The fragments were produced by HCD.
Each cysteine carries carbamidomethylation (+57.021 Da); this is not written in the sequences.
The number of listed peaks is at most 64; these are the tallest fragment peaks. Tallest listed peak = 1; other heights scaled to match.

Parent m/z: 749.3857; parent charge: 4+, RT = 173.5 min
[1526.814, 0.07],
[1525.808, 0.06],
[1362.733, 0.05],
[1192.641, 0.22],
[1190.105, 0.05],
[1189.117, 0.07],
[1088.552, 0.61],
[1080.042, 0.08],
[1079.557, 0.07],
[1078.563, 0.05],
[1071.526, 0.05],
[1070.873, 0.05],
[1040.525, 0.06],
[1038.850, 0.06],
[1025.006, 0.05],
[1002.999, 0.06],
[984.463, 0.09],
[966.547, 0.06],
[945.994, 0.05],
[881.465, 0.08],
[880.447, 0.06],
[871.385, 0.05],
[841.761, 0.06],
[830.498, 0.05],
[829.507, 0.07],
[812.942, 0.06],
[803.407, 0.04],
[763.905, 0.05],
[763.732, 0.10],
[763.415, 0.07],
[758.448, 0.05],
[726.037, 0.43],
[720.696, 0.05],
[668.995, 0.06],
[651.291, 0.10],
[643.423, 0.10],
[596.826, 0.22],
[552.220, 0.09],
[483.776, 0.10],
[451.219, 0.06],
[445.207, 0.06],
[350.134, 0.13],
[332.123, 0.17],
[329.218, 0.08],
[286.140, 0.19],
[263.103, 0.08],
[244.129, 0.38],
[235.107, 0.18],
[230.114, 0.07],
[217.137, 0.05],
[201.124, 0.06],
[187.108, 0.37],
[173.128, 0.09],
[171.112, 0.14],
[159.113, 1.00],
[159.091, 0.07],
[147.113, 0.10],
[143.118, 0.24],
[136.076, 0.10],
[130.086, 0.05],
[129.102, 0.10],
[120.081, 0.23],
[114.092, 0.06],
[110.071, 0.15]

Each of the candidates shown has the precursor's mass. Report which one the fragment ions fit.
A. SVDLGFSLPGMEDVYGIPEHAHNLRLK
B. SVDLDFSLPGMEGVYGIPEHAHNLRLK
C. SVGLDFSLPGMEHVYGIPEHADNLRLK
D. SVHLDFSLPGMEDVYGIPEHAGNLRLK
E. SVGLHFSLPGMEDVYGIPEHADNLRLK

C
Tally of matched b and y ions: 9 for A, 3 for B, 18 for C, 3 for D and 13 for E.

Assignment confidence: 99%
Annotation: 159.11 is a2; 1088.55 is y19 2+; 726.04 is y19 3+; 244.13 is b3; 187.11 is b2; 143.12 is int(GL-CO); 120.08 is immonium F; 596.83 is y10 2+; 1192.64 is y10; 286.14 is int(GLD); 235.11 is int(FS); 332.12 is int(DFS-H2O); 110.07 is immonium H; 171.11 is int(GL); 350.13 is int(DFS); 136.08 is immonium Y; 643.42 is y5; 483.78 is y8 2+; 129.10 is y1-H2O; 651.29 is int(PGMEHV); 763.73 is y20 3+; 147.11 is y1; 552.22 is int(PGMEH); 173.13 is int(SL-CO); 263.10 is int(DF); 881.47 is y15 2+; 1080.04 is y19-NH3 2+; 763.42 is y13 2+; 1079.56 is y9-NH3 isotope; 1526.81 is y13 isotope; 201.12 is int(SL); 966.55 is y8; 841.76 is y22 3+; 1003.00 is y17-NH3 2+; 1525.81 is y13; 812.94 is y14 2+; 1078.56 is y9-NH3; 945.99 is y16 2+; 130.09 is y1-NH3; 758.45 is y6